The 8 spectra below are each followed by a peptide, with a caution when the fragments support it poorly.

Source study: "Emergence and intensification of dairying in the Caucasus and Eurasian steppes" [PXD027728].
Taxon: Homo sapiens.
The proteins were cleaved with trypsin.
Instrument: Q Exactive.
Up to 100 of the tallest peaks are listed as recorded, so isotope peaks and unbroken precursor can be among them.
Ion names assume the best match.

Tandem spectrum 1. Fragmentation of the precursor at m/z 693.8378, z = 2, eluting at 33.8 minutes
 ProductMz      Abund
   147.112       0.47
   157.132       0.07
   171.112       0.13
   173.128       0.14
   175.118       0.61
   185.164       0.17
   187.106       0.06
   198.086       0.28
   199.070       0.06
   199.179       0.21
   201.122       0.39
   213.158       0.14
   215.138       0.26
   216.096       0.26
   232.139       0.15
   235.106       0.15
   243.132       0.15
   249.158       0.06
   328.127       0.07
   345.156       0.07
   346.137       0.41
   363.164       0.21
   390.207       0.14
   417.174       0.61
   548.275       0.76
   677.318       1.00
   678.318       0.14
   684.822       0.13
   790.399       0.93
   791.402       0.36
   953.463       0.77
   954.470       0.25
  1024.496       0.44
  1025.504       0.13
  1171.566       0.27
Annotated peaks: y1 +R = 175.118 | y2 +G = 232.139 | y9 = 1024.496 | b2 +TL = 215.138 | prec-NH3++ = 684.822 | y9 iso1 = 1025.504
Possible identities: {"TLM[+15.9949]NLHNNEAGR at M+1": "low"}

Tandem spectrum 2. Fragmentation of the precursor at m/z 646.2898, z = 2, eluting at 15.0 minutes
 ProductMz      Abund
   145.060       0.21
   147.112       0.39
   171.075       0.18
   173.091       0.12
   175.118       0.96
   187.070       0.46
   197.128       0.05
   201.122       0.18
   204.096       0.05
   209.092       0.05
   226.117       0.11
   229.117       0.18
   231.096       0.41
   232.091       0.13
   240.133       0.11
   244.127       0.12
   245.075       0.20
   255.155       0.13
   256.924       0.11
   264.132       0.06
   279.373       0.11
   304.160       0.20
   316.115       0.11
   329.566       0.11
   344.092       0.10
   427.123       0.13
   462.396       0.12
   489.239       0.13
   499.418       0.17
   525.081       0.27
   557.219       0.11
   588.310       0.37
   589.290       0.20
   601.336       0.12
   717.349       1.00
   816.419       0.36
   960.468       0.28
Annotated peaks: y1 +R = 175.118 | y2 +Q[+0.9840] = 304.160 | y4 +GQ = 489.239 | y5 +V = 588.310 | y6 +Q[+0.9840] = 717.349 | y7 +V = 816.419 | b2 +SG = 145.060 | b3 +S = 232.091 | b6-H2O = 557.219 | a3 = 204.096 | internal-EV-CO = 201.122 | internal-EV = 229.117 | internal-DE = 245.075
Possible identities: {"SGSDEVQ[+0.9840]VGQQ[+0.9840]R": "fairly high", "SGSDEVQ[+0.9840]VGQ[+0.9840]QR": "very low"}
Positional isomers that this scan does not fully resolve.

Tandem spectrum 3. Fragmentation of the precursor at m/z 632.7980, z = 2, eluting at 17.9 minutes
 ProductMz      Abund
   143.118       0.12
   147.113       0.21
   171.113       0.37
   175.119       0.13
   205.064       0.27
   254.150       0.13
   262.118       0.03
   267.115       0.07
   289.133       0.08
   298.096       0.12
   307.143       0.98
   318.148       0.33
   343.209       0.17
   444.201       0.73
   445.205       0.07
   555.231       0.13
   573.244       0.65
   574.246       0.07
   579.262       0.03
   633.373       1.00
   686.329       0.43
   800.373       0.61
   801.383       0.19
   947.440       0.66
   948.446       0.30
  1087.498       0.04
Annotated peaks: y1 +K = 147.113 | y2 +C[+57.0215] = 307.143 | y3 +H = 444.201 | y4 +Q[+0.9840] = 573.244 | y5 +I = 686.329 | y6 +N = 800.373 | y7 +F = 947.440 | b2 +LG = 171.113 | b3 +M[+15.9949] = 318.148 | b5 +FN = 579.262 | y2-H2O = 289.133 | y4-H2O = 555.231 | y9-CH4SO = 1087.498 | b3-CH4SO = 254.150 | a2 = 143.118 | internal-GM[+15.9949] = 205.064 | internal-FN = 262.118 | internal-HC[+57.0215] = 298.096 | y3 iso1 = 445.205 | y4 iso1 = 574.246 | y6 iso1 = 801.383 | y7 iso1 = 948.446
Possible identities: {"LGM[+15.9949]FNIQ[+0.9840]HC[+57.0215]K": "high"}

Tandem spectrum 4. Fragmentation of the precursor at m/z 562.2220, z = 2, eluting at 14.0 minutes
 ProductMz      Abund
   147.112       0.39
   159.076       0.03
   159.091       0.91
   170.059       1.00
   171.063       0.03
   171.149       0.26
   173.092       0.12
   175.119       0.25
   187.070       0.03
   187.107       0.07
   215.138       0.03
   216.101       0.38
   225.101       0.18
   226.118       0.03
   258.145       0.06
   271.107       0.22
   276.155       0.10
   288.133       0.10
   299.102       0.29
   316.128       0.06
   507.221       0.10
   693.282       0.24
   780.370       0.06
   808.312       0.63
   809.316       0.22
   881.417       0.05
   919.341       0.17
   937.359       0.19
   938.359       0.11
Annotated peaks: y1 +K = 147.112 | y2 +Q[+0.9840] = 276.155 | y4 +C[+57.0215]A = 507.221 | y6 +GE = 693.282 | y7 +N[+0.9840] = 808.312 | y8 +E = 937.359 | b2 +WE = 316.128 | y2-H2O = 258.145 | y8-H2O = 919.341 | a2 = 288.133 | internal-GE-CO = 159.076 | internal-GE = 187.070 | imm W = 159.091 | y7 iso1 = 809.316 | y8 iso1 = 938.359
Possible identities: {"WEN[+0.9840]GEC[+57.0215]AQ[+0.9840]K": "high"}

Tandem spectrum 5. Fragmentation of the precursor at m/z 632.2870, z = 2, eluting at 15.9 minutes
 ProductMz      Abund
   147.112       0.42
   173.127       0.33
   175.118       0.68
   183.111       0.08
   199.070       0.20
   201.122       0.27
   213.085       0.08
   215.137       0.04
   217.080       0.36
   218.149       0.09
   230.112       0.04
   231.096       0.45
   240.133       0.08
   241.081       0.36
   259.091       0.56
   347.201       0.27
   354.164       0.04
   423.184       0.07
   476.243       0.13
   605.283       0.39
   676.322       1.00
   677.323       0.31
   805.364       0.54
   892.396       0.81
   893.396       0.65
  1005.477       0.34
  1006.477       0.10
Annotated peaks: y1 +R = 175.118 | y3 +AT = 347.201 | y4 +Q[+0.9840] = 476.243 | y5 +E = 605.283 | y6 +A = 676.322 | y7 +E = 805.364 | y8 +S = 892.396 | y9 +L = 1005.477 | b2 +Q[+0.9840]E = 259.091 | b2-H2O = 241.081 | b3-H2O = 354.164 | a2 = 231.096 | internal-LS-CO = 173.127 | internal-LS-H2O = 183.111 | internal-SE-H2O = 199.070 | internal-LS = 201.122 | internal-SE = 217.080 | y6 iso1 = 677.323 | y8 iso1 = 893.396 | y9 iso1 = 1006.477
Possible identities: {"Q[+0.9840]ELSEAEQ[+0.9840]ATR": "high"}

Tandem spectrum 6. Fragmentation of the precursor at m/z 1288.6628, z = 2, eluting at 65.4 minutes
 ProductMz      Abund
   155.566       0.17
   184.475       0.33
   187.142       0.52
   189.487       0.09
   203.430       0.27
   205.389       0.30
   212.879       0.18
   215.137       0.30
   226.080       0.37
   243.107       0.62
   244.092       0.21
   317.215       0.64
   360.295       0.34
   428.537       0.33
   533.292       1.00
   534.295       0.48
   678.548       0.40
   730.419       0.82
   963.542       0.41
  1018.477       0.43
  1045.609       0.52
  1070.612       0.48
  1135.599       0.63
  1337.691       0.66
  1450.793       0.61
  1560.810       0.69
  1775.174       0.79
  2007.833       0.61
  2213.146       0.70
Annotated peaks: y3 +GLK = 317.215 | y5 +SE = 533.292 | y9 = 963.542 | y11 +GN[+0.9840] = 1135.599 | y13 +TT = 1337.691 | y14 +L = 1450.793 | b2 +TL = 215.137 | y15-H2O = 1560.810 | a2 = 187.142 | internal-NQ = 243.107 | y5 iso1 = 534.295
Possible identities: {"TLNQPDSQ[+0.9840]LQLTTGN[+0.9840]GLFLSEGLK": "very low", "TLNQPDSQLQLTTGN[+0.9840]GLFLSEGLK at M+1": "very low", "TLN[+0.9840]QPDSQLQLTTGN[+0.9840]GLFLSEGLK": "very low", "TLNQ[+0.9840]PDSQLQLTTGN[+0.9840]GLFLSEGLK": "very low"}

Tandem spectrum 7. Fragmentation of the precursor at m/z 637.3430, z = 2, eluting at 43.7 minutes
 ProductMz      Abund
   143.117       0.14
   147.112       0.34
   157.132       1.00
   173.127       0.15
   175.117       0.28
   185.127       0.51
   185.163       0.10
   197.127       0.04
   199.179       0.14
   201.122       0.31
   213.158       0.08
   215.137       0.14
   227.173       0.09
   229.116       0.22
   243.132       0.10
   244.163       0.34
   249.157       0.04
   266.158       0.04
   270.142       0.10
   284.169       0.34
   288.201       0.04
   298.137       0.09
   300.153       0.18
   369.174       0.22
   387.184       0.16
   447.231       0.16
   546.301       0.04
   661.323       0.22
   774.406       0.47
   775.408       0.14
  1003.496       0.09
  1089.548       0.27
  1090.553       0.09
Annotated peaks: y1 +K = 147.112 | y2 +H = 284.169 | y3 +Y = 447.231 | y4 +V = 546.301 | y5 +D = 661.323 | y6 +I = 774.406 | y9 +N[+0.9840]SI = 1089.548 | b2 +AL = 185.127 | b3 +N[+0.9840] = 300.153 | b4 +S = 387.184 | y2-H2O = 266.158 | b4-H2O = 369.174 | a2 = 157.132 | internal-SI-CO = 173.127 | internal-II-CO = 199.179 | internal-SI = 201.122 | internal-II = 227.173 | internal-LN[+0.9840] = 229.116 | y6 iso1 = 775.408 | y9 iso1 = 1090.553
Possible identities: {"ALN[+0.9840]SIIDVYHK": "high"}

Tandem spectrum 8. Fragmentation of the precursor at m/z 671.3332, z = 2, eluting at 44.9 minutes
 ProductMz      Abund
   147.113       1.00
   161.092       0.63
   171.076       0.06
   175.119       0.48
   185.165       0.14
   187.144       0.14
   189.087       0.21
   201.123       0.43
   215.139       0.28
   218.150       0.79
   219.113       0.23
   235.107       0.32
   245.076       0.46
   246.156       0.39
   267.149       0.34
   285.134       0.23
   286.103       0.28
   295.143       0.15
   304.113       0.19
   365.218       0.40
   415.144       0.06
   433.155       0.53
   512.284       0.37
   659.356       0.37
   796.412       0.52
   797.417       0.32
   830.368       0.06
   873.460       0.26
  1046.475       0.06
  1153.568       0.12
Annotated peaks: y1 +K = 147.113 | y2 +A = 218.150 | y3 +F = 365.218 | y4 +F = 512.284 | y5 +F = 659.356 | y6 +H = 796.412 | y9 +DQ[+0.9840]I = 1153.568 | b2 +TS = 189.087 | b3 +D = 304.113 | b4 +Q[+0.9840] = 433.155 | b7 +IHF = 830.368 | y2-NH3 = 201.123 | b2-H2O = 171.076 | b3-H2O = 286.103 | b4-H2O = 415.144 | a2 = 161.092 | internal-FA = 219.113 | internal-DQ[+0.9840] = 245.076 | internal-FF-CO = 267.149 | internal-HF = 285.134 | internal-FF = 295.143 | y6 iso1 = 797.417
Possible identities: {"TSDQ[+0.9840]IHFFFAK": "high"}